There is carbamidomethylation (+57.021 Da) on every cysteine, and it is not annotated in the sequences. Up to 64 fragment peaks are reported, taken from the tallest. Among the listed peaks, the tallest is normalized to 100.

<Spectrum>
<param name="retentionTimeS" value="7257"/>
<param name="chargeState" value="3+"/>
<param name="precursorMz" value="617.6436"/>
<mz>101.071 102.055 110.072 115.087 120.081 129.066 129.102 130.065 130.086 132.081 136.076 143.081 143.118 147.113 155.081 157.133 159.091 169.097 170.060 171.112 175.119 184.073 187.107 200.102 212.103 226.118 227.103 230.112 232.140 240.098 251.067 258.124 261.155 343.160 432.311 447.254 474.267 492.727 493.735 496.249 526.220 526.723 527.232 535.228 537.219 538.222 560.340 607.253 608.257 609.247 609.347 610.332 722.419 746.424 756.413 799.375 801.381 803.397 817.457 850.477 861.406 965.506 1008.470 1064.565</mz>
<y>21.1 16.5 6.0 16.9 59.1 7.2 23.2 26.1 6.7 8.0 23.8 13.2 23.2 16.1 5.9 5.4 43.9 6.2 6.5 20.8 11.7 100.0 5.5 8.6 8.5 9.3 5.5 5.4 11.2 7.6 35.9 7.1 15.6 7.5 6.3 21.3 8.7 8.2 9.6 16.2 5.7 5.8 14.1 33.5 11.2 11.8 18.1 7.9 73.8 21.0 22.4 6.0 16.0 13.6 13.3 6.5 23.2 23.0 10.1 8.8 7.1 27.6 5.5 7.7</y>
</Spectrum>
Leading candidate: AAGATQFGSGWAWLSVNK
Assignment confidence: strong, 90%
Mods: none
Precursor error: -1.2 ppm
Explained intensity: 28%
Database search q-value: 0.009
Observed mass: 1849.909 Da
Order not shown by the fragments: A4-W11, S15-V16
What each peak is:
101.07	immonium Q
115.09	a2
120.08	immonium F
129.10	y1-H2O
130.09	y1-NH3
143.08	b2
147.11	y1
159.09	immonium W
200.10	b3
212.10	internal-GAT-H2O
230.11	internal-GAT
261.16	y2
447.25	y4
560.34	y5
746.42	y6
817.46	y7

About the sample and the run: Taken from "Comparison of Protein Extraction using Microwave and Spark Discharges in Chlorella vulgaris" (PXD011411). Material from Chlorella vulgaris was analysed. The sample: material: whole cells; treatment: spark discharge; extract: pellet; time: directly processed. Peptides were produced with trypsin as the protease. MS/MS on Q Exactive, fragmentation by HCD.